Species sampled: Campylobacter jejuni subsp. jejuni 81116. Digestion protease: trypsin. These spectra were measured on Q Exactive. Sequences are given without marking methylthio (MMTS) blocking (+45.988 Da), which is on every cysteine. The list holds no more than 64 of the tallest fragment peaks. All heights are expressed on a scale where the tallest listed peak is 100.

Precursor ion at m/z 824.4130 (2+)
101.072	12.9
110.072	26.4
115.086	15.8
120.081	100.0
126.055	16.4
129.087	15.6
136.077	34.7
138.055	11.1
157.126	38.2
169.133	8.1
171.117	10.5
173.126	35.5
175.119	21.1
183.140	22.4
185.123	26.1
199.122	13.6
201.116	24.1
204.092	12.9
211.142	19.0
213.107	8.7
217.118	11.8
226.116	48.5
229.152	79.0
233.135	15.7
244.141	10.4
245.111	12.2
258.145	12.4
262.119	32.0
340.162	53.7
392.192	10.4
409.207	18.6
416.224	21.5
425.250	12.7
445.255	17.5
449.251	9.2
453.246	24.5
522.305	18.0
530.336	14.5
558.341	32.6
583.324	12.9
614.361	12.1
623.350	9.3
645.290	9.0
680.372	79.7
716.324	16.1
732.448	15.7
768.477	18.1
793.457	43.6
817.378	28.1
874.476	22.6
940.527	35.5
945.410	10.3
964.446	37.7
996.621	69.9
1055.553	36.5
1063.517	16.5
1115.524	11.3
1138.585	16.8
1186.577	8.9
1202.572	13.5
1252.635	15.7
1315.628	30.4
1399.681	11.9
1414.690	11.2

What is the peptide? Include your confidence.
1. AIFNM[+15.9949]DFIGTLFSR (confidence 99%)

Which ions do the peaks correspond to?
120.081 (immonium F), 175.119 (y1), 244.141 (y2-H2O), 392.192 (y3-NH3), 522.305 (y4), 623.350 (y5), 680.372 (y6), 793.457 (y7), 940.527 (y8), 1055.553 (y9), 1138.585 (y10-CH4SO), 1252.635 (y11-CH4SO)

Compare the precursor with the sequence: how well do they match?
By calculation the m/z is 824.4136, which means an error of -0.7 ppm.